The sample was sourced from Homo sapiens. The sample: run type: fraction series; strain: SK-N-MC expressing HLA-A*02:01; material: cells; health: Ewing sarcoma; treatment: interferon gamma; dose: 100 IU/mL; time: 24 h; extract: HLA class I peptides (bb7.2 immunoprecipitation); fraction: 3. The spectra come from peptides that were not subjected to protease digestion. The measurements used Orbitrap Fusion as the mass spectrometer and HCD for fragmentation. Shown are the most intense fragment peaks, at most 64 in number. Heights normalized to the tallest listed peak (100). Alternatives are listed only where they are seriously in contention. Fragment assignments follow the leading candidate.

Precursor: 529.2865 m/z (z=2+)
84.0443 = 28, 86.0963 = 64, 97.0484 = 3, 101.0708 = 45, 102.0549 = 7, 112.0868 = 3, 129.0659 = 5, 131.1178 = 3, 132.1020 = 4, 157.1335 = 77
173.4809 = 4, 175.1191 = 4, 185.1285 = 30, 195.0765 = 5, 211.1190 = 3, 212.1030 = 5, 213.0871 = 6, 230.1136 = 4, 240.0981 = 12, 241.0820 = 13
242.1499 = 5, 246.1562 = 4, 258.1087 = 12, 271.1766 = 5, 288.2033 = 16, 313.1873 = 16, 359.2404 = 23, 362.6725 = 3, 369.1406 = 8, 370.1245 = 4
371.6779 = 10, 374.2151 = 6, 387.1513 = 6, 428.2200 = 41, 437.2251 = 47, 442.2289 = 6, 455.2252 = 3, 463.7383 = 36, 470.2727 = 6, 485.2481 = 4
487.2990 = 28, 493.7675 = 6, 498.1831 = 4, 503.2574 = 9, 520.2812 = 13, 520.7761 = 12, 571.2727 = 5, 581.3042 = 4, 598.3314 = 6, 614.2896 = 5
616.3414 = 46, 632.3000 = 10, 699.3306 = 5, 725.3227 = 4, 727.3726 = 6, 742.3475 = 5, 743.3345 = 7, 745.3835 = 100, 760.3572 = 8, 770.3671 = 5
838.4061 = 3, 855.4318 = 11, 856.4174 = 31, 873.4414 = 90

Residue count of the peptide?
9 residues in total.

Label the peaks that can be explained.
132.1020: y1 +L, 288.2033: y2 +R, 359.2404: y3 +A, 487.2990: y4 +Q, 616.3414: y5 +E, 745.3835: y6 +E, 873.4414: y7 +Q, 437.2251: y7++, 493.7675: y8++ +L, 185.1285: b2 +AL, 313.1873: b3 +Q, 442.2289: b4 +E, 571.2727: b5 +E, 699.3306: b6 +Q, 770.3671: b7 +A, 463.7383: b8++ +R, 271.1766: y2-NH3, 470.2727: y4-NH3, 598.3314: y5-H2O, 727.3726: y6-H2O, 855.4318: y7-H2O, 856.4174: y7-NH3, 428.2200: y7-H2O++, 455.2252: b8-NH3++, 157.1335: a2, 520.2812: parent-H2O++, 520.7761: parent-NH3++, 230.1136: int(QE-CO), 240.0981: int(QE-H2O), 242.1499: int(LQ), 258.1087: int(QE), 369.1406: int(QEE-H2O), 387.1513: int(QEE), 485.2481: int(EQAR), 84.0443: imm. E-H2O, 86.0963: imm. L/I, 101.0708: imm. Q, 102.0549: imm. E, 112.0868: imm. R-NH3

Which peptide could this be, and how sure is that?
ALQEEQARL
ID confidence: 99%
Also possible: none in contention

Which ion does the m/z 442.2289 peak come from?
Assignment for m/z 442.2289: b4, i.e. the first 4 residues (ALQE), charge 1+.

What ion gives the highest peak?
It is y6 at m/z 745.3835: the last 6 residues (EEQARL), charge 1+.

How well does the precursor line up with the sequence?
Since the calculated m/z is 529.2855, the error works out to +2.0 ppm.